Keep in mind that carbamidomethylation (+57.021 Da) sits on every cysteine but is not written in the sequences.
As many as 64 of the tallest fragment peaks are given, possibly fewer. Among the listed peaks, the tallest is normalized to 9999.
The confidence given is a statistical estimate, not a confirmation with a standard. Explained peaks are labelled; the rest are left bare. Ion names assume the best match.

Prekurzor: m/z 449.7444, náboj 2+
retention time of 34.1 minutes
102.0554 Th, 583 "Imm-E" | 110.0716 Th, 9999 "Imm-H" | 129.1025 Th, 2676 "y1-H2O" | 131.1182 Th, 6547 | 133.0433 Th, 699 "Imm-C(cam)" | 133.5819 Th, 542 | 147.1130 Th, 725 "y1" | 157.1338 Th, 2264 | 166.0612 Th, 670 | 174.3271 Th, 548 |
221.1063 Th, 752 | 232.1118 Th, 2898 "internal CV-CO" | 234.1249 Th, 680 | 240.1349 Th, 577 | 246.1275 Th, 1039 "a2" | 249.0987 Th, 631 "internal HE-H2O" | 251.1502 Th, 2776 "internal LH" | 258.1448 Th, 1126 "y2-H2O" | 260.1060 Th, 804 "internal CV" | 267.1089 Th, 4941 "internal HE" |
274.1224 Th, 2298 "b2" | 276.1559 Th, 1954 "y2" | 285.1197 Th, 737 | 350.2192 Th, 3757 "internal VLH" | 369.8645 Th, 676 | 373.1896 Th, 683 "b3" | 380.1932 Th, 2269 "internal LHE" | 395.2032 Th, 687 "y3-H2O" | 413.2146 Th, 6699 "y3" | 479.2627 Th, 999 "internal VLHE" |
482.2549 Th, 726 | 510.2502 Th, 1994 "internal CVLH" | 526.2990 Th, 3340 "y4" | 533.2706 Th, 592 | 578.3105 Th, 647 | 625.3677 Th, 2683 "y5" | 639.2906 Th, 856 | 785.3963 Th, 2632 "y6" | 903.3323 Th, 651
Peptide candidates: {"LCVLHEK": "almost certain"}
Mods: only the fixed ones
Chemical formula: C39H67N11O11S
Monoisotopic mass: 897.4742 Da
Share of listed intensity explained: 77%
Observed mass: 897.474 Da

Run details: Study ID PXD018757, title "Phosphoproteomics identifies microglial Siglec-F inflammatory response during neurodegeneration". Sample species: Mus musculus. Conditions of this sample: method: TMT labelled, phosphopeptide enrichment, LC-MS/MS. The sample was digested using trypsin. These are HCD spectra.